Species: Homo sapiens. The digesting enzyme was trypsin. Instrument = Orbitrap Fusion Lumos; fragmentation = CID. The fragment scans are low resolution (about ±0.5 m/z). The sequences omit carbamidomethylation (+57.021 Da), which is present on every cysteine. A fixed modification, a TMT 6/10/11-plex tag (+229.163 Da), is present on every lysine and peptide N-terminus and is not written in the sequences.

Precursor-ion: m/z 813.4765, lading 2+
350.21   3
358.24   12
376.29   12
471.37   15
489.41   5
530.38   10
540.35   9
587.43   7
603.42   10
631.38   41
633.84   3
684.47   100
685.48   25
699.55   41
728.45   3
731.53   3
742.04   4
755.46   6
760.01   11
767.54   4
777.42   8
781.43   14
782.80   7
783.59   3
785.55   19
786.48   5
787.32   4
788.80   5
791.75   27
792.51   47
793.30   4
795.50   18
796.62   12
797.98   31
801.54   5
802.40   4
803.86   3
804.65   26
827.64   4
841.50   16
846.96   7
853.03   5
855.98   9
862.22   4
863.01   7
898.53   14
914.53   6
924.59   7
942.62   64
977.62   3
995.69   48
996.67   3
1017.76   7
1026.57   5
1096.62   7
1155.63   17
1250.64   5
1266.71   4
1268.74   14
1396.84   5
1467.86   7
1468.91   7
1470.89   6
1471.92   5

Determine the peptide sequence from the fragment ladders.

Since the precursor at m/z 813.4765 has charge 2+, its neutral mass is 1624.938 Da.

y ladder as read from the C-terminus, with water plus a proton (19.018) as the base:
y1 376.29: +357.27 = K(+229.16)
y3 530.38: +154.09 = a gap, perhaps G + P
y4 587.43: +57.05 = G
y5 684.47: +97.04 = P
y6 785.55: +101.08 = T
y7 898.53: +112.98 = L/I
y8 995.69: +97.16 = P
y9 1155.63: +159.94 = C(+57.02)
y10 1268.74: +113.11 = L/I
Gap between the last y ion and the whole peptide (MH+): 357.21 = Q with the terminal +229.16

Stepping through the b ions from the N-terminus, beginning from a proton (1.007):
b1 358.24: +357.23 = Q with the terminal +229.16
b2 471.37: +113.13 = L/I
b3 631.38: +160.01 = C(+57.02)
b4 728.45: +97.07 = P
b5 841.50: +113.05 = L/I
b6 942.62: +101.12 = T
b8 1096.62: +154.00 = a gap, perhaps G + P
MH+ minus water minus the last b ion: 511.32 = residues left unassigned

Result: QLCPLTPG(154.09 Da)K, incomplete where a mass is shown. L stands for leucine or isoleucine, which have the same mass.

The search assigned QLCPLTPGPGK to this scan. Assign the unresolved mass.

Gap 154.09 -> PG (154.074)
Its calculated mass is 1624.938 Da, and the precursor gives 1624.938.

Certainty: 0.99
Ion assignments: y1 = 376.29 | y3 = 530.38 | y4 = 587.43 | y5 = 684.47 | y6 = 785.55 | y7 = 898.53 | y8 = 995.69 | y9 = 1155.63 | y10 = 1268.74 | b1 = 358.24 | b2 = 471.37 | b3 = 631.38 | b4 = 728.45 | b5 = 841.50 | b6 = 942.62 | b8 = 1096.62 | y6-H2O = 767.54 | y8-H2O = 977.62 | b6-H2O = 924.59 | a3 = 603.42 | a6 = 914.53 | precursor-H2O^2+ = 804.65 | y5 M+1 = 685.48 | y6 M+1 = 786.48 | y8 M+1 = 996.67